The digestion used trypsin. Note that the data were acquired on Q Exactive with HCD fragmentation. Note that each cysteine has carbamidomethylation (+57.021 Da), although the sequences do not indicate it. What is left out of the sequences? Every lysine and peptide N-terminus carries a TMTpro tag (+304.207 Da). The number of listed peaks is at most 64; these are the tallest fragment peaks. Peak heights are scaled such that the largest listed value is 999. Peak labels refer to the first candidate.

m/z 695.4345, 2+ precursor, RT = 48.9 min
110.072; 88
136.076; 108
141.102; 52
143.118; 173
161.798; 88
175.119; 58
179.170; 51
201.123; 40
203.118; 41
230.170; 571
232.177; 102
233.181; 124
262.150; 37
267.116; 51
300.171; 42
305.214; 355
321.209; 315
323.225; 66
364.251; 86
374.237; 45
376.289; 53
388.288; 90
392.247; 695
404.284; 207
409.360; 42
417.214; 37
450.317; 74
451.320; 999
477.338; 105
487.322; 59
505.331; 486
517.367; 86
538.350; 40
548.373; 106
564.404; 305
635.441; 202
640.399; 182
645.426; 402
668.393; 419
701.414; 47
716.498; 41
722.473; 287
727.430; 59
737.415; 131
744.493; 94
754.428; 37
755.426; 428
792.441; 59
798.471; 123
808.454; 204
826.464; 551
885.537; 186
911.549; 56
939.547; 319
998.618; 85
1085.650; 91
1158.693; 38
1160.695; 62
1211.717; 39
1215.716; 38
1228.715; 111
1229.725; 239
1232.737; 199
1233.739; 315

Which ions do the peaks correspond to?
imm. Y 136.076; cleaved tag 305.214; a1 364.251; b1 392.247; y1 451.320; a2 477.338; b2-H2O 487.322; b2 505.331; y2 564.404; y3 635.441; a3 640.399; b3 668.393; y4 722.473; a4 727.430; b4-H2O 737.415; b4 755.426; a5 798.471; b5-H2O 808.454; b5 826.464; y5 885.537; a6 911.549; b6 939.547; y6 998.618

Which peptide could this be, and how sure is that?
1) SLYSAIK (99%)